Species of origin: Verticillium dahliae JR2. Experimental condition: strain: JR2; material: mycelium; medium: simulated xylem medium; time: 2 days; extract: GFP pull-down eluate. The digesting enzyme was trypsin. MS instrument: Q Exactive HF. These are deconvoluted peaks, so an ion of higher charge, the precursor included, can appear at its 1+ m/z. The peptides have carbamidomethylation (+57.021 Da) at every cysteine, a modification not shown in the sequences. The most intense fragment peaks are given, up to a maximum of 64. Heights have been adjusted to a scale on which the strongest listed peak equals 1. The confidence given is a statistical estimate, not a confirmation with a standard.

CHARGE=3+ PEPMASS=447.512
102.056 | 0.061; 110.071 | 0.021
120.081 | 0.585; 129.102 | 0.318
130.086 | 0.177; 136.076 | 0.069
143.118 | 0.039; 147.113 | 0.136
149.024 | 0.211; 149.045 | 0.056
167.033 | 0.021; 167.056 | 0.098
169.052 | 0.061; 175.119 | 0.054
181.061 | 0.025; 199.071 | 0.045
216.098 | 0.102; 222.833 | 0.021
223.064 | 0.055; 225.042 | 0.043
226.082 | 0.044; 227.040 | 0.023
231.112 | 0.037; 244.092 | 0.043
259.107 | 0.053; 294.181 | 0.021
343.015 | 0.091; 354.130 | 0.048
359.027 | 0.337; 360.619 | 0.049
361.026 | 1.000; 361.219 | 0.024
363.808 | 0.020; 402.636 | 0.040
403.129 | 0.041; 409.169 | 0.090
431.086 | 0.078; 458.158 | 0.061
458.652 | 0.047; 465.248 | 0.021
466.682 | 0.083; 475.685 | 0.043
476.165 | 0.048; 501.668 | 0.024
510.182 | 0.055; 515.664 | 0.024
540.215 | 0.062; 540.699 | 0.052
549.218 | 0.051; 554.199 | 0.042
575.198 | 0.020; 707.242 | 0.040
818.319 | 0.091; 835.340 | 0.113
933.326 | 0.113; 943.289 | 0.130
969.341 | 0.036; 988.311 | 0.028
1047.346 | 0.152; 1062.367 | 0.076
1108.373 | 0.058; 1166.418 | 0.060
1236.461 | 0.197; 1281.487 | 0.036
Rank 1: NEFDGFGAGNFK with a calcium ion in place of two protons (+37.947 Da); the site is not settled
Estimated probability: 0.40
Could also be: something else 0.60
Measured neutral mass: 1339.514 Da
Marked peaks: 102.056: immonium E, 120.081: immonium F, 129.102: y1-H2O, 130.086: y1-NH3, 147.113: y1, 216.098: a2, 226.082: b2-H2O, 244.092: b2, 294.181: y2, 465.248: y4, 466.682: y9-H2O²⁺, 475.685: y9²⁺, 540.215: y10-H2O²⁺, 540.699: y10-NH3²⁺, 549.218: y10²⁺, 933.326: y9-NH3, 1047.346: b10